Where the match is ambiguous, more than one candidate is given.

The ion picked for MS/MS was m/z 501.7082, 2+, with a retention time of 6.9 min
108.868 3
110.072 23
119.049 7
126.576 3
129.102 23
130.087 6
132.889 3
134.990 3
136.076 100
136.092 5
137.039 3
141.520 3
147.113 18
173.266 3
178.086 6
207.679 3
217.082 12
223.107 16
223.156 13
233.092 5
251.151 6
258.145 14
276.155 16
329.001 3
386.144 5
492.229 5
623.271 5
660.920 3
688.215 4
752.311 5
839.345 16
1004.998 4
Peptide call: YSEMSEEK, probability 0.99
Formula: C41H63N9O18S; Matched intensity: 70%; Protein's organism: Mus musculus; Neutral mass: 1001.402 Da
Peak identities:
| m/z | ion |
|---|---|
| 147.11 | y1 |
| 276.16 | y2 |
| 492.23 | y4 |
| 623.27 | y5 |
| 752.31 | y6 |
| 839.35 | y7 |
| 129.10 | y1-18 |
| 130.09 | y1-17 |
| 258.15 | y2-18 |
| 233.09 | b2-18 |
| 223.11 | a2 |
| 217.08 | SE internal |
| 136.08 | Y immonium |

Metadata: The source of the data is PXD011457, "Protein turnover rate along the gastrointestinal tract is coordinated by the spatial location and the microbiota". Organism(s): Mus musculus. Sample details: fraction: SAX fraction pH 3. Proteolysis was carried out with trypsin. How were the ions fragmented? By HCD.